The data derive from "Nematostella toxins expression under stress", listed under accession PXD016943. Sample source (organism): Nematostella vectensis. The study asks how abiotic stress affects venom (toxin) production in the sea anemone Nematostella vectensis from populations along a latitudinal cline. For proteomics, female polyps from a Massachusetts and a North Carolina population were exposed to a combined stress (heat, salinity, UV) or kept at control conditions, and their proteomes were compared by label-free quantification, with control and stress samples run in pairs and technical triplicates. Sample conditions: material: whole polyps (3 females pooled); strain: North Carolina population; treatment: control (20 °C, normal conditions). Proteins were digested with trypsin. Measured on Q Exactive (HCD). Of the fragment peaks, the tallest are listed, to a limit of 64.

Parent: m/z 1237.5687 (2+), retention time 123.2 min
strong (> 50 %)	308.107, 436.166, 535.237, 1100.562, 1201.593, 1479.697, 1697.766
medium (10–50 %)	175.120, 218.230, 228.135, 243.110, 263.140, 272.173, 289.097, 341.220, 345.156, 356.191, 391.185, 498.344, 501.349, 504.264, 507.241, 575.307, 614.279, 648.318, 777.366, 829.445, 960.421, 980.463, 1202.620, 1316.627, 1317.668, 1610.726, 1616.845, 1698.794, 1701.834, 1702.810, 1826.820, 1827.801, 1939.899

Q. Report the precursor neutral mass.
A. The neutral mass is 2473.123 Da, from (m/z − 1.00728) × 2.

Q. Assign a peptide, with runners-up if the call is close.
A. FC[+57.0215]QVIESMYDTPDIEAAIDEK
Confidence: 99%

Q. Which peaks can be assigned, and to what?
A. 228.135 (QV internal), 289.097 (C[+57.0215]Q internal), 308.107 (b2), 341.220 (QVI internal), 391.185 (y3), 436.166 (b3), 504.264 (y4), 507.241 (a4), 535.237 (b4), 575.307 (y5), 648.318 (b5), 777.366 (b6), 1100.562 (y10), 1201.593 (y11), 1316.627 (y12), 1479.697 (y13), 1610.726 (y14), 1697.766 (y15), 1826.820 (y16), 1939.899 (y17)

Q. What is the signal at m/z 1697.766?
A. m/z 1697.766: y15, the last 15 residues (SMYDTPDIEAAIDEK), charge 1+.